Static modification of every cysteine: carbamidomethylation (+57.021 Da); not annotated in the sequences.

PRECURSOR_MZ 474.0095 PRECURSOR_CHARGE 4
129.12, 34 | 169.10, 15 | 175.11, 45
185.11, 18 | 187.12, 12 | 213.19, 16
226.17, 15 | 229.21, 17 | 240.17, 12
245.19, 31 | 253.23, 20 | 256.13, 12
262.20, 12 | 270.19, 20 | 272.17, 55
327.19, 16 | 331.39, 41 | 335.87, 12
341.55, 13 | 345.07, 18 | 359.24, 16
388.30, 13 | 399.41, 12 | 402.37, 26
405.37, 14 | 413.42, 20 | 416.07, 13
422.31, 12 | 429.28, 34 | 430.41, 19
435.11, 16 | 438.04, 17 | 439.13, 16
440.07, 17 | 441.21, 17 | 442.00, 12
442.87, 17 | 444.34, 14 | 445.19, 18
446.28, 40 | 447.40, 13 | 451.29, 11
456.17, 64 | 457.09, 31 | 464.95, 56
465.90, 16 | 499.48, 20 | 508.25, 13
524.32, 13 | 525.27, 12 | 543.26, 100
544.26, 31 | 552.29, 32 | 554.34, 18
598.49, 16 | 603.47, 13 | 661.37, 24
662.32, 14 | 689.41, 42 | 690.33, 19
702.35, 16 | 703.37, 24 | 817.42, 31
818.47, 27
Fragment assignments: y1 +R 175.11, y3 +AI 359.24, y4 +S 446.28, y5 +P 543.26, y5++ 272.17, y11++ 554.34, b2 +IR 270.19, b5 +PGQ 552.29, b6 +H 689.41, b9++ +PAA 464.95, b10++ +S 508.25, b12-H2O++ 598.49, a5 524.32, a6 661.37, b8++ or y4-NH3 429.28, y4 M+1 447.40, y5 M+1 544.26, b6 M+1 690.33
Best hit: IRPGQHPAASPTHPSAIR [0.99]
Mods: none; Formula: C82H133N29O23; Monoisotopic mass: 1892.0129 Da; Share of listed intensity explained: 40%; Backbone bonds with an ion: 10 of 17; Source protein: Kinesin-1 heavy chain (KIF5B, P33176); Position in protein: 924-941; Protein's organism: Homo sapiens; Measured neutral mass: 1892.009 Da; Termini: one end was not made by the enzyme; Residues whose order the peaks leave open: I1-R2, P3-Q5, P11-H13, A16-I17

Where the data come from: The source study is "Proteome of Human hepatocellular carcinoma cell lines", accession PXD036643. The sample was obtained from Homo sapiens. Recorded for this sample: run type: fraction series; strain: HCCLM3; material: cultured cells; health: hepatocellular carcinoma; medium: DMEM with 10% fetal bovine serum; extract: whole-cell lysate tryptic peptides, high-pH reversed-phase fractionated; fraction: 6. Digestion of the proteins employed trypsin. Precursors were fragmented using HCD; instrument: Q Exactive HF. MS2 resolution: low (0.5 m/z tolerance).